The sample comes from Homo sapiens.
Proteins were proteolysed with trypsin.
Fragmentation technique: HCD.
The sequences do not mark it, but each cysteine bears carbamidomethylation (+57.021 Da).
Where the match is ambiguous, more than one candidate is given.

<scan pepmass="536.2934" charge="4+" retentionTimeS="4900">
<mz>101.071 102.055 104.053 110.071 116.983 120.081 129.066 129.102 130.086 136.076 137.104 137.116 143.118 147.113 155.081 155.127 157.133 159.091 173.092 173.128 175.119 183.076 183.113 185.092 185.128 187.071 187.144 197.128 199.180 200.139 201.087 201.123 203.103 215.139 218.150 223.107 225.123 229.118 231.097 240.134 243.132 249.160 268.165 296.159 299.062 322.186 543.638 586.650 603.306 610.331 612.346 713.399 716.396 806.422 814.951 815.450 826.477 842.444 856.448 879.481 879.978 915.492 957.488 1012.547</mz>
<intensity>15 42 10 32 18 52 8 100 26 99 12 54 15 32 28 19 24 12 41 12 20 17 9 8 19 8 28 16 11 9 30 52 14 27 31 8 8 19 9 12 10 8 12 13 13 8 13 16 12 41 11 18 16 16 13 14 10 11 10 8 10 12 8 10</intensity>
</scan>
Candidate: EAIAELEREKEKLQQEAK - 0.90
Modifications: none
Elemental formula: C91H156N26O33
Calculated monoisotopic mass: 2141.1328 Da
Precursor error: +5.4 ppm
Share of listed intensity explained: 42%
Backbone bonds with an ion: 8 of 17
Protein: Plectin (PLEC, Q15149)
Neutral mass: 2141.144 Da
Residues whose order the peaks leave open: E1-A2, L6-K12, Q14-E16
Peak annotations: 101.071 -> imm Q | 102.055 -> a1 | 129.102 -> y1-H2O | 130.086 -> y1-NH3 | 147.113 -> y1 | 173.092 -> a2 | 183.076 -> b2-H2O | 200.139 -> y2-H2O | 201.087 -> b2 | 201.123 -> y2-NH3 | 218.150 -> y2 | 296.159 -> b3-H2O | 543.638 -> y13^3 | 586.650 -> y14^3 | 603.306 -> y5 | 610.331 -> y15^3 | 716.396 -> y6 | 814.951 -> y13^2 | 815.450 -> y13^2 iso1 | 826.477 -> y7-H2O | 879.481 -> y14^2 | 879.978 -> y14^2 iso1